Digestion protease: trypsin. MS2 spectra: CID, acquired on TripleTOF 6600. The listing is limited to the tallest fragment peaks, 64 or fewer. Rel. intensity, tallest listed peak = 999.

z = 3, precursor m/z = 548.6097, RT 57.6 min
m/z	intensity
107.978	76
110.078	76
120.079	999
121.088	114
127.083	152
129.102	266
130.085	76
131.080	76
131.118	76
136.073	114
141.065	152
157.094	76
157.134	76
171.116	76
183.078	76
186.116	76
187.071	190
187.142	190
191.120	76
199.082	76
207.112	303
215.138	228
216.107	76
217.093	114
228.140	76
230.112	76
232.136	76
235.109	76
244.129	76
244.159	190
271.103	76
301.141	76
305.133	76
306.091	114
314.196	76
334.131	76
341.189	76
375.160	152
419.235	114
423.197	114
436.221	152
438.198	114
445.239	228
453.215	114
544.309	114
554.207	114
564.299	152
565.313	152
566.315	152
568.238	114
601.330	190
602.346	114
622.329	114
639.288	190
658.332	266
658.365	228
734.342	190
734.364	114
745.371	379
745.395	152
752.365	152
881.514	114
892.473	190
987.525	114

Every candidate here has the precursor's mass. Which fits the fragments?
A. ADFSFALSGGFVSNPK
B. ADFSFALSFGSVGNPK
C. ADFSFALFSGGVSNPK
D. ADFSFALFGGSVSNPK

C
Tally of matched b and y ions: 6 for A, 6 for B, 9 for C and 7 for D.

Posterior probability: 99%
Ions assigned:
* 445.239 = y4
* 544.309 = y5
* 601.330 = y6
* 658.365 = y7
* 745.395 = y8
* 187.071 = b2
* 568.238 = b5
* 639.288 = b6
* 752.365 = b7
* 129.102 = y1-H2O
* 130.085 = y1-NH3
* 987.525 = y10-H2O
* 734.342 = b7-H2O
* 244.129 = int(GVS)
* 453.215 = int(FSFA)
* 120.079 = immonium F